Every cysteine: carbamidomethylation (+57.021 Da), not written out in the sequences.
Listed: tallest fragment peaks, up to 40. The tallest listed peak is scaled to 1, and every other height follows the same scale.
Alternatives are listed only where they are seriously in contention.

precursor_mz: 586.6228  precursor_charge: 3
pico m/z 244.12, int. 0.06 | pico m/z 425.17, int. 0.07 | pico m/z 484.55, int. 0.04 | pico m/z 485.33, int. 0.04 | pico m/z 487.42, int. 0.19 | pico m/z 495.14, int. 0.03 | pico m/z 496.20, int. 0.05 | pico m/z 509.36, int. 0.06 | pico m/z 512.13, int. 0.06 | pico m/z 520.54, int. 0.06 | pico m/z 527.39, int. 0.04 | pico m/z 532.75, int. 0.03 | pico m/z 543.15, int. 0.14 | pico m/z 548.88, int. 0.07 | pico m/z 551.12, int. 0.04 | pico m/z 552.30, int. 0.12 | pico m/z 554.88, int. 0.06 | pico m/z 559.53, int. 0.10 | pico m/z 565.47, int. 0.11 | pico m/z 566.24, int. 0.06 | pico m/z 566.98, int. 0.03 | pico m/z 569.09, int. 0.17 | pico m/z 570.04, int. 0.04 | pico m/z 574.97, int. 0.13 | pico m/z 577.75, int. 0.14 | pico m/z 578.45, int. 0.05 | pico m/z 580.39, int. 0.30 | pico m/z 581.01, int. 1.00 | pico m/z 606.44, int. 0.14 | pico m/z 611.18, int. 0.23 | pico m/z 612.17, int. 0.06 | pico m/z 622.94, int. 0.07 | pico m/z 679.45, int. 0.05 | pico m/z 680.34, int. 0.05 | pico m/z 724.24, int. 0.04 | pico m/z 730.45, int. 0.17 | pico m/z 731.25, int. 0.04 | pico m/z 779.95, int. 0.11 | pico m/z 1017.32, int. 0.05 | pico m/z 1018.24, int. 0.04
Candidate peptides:
1) QAVTM(ox)DKPFLN(deam)AYSR - 98%
Modifications: oxidation on M5 and deamidation on N11 | Formula: C77H120N20O25S | Calculated mass: 1756.8454 Da | Precursor error: +0.7 ppm | Share of listed intensity explained: 53% | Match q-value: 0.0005 | Protein's organism: Escherichia coli | Neutral mass: 1756.847 Da | Order not shown by the fragments: Q1-A2, T4-M5, K7-F9, Y13-R15
Assigned peaks: 244.12 [y2-H2O], 425.17 [y3], 487.42 [y12^3+], 496.20 [y4], 548.88 [y9^2+], 565.47 [b10-H2O^2+], 581.01 [p-H2O^3+], 606.44 [y10^2+], 611.18 [y5], 612.17 [y5 isotope], 724.24 [y6], 730.45 [y12^2+], 779.95 [y13^2+]

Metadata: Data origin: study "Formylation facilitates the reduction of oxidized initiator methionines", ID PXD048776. Origin (species): Escherichia coli. Sample conditions: method: C18 nanoLC, Orbitrap Fusion Lumos, positive mode, DDA CID. The protease used was trypsin. Acquired with CID fragmentation. The fragment scans are low resolution (about ±0.5 m/z).